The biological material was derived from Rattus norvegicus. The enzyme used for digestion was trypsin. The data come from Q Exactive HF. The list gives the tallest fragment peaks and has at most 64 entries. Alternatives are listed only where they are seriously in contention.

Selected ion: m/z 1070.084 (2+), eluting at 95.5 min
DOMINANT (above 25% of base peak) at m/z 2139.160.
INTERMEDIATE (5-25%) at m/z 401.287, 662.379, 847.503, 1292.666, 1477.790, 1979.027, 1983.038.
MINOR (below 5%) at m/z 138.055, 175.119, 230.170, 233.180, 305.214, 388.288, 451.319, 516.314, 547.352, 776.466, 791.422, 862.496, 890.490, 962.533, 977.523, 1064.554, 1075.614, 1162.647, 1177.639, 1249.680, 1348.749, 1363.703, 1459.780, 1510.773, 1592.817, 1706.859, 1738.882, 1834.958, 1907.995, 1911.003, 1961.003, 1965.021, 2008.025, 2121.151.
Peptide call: K[TMTpro]NDEVSSLDAFLDLIR 95%
Modifications: a TMTpro tag on K1; Elemental formula: C88[13C]7H156N22[15N]2O31; Bond coverage: 14 of 15; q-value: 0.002; Observed mass: 2138.153 Da; Residues whose order the peaks leave open: none
Annotated peaks: y1 = 175.119, whole tag = 305.214, y3 = 401.287, y4 = 516.314, b2 = 547.352, b3 = 662.379, y6 = 776.466, b4 = 791.422, y7 = 847.503, a5 = 862.496, b5 = 890.490, y8 = 962.533, b6 = 977.523, b7 = 1064.554, y9 = 1075.614, y10 = 1162.647, b8 = 1177.639, y11 = 1249.680, b9 = 1292.666, y12 = 1348.749, b10 = 1363.703, y13-H2O = 1459.780, y13 = 1477.790, b11 = 1510.773, y14 = 1592.817, y15 = 1706.859, b13 = 1738.882, prec = 2139.160